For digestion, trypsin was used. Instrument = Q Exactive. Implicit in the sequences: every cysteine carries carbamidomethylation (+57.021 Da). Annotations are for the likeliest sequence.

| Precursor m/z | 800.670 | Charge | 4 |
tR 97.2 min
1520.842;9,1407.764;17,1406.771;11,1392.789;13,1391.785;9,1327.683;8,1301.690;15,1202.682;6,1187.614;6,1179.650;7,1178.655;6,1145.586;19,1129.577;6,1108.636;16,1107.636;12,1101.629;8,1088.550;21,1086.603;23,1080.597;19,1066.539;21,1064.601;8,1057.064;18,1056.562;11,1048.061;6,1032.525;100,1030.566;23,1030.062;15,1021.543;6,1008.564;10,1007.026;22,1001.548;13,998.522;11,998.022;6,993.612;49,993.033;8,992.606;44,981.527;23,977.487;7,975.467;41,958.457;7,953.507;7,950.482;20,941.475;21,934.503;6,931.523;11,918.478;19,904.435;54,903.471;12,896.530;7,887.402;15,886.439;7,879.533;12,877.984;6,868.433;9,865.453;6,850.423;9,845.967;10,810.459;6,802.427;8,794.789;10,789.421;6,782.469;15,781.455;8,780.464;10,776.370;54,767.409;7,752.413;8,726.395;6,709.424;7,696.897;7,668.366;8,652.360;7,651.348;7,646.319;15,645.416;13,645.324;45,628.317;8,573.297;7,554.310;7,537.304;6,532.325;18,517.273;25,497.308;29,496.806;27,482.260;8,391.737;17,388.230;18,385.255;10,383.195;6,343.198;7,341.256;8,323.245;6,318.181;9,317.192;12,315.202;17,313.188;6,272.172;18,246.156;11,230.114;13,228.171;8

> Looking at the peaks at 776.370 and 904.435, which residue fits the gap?
The residue matching the gap of 128.065 is glutamine (Q), residue mass 128.059.

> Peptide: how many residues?
It has 28 residues.

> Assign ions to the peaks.
y2 at 246.156; int(LAQ) at 313.188; y3 at 317.192; y4 at 388.230; y5 at 517.273; y6 at 645.324; y7 at 776.370; b14^2+ at 850.423; y8-NH3 at 887.402; y8 at 904.435; b7 at 918.478; b16-H2O^2+ at 941.475; b16^2+ at 950.482; y9 at 975.467; b17-H2O^2+ at 998.022; b17-H2O^2+ isotope at 998.522; b17^2+ at 1007.026; b8 at 1032.525; b18^2+ at 1056.562; b18^2+ isotope at 1057.064; y10 at 1088.550; b9 at 1129.577; y11 at 1187.614; b11 at 1327.683

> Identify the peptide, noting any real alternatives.
VIFSRWENPPTKEDVTLVLAQMQEAAAR (prob. 0.99)
Likely interfering peptide: KVLGPDVAVQGNLDPLHLFLPR, 3+, precursor 800.13. Ions: b2 at 228.171; y2 at 272.172; b3 at 341.256; y3 at 385.255; y4 at 532.325; b7 at 709.424; b8 at 780.464; y6 at 782.469; b9 at 879.533; y8 at 992.606; y9 at 1107.636; b12 at 1178.655; y12 at 1391.785; b14 at 1406.771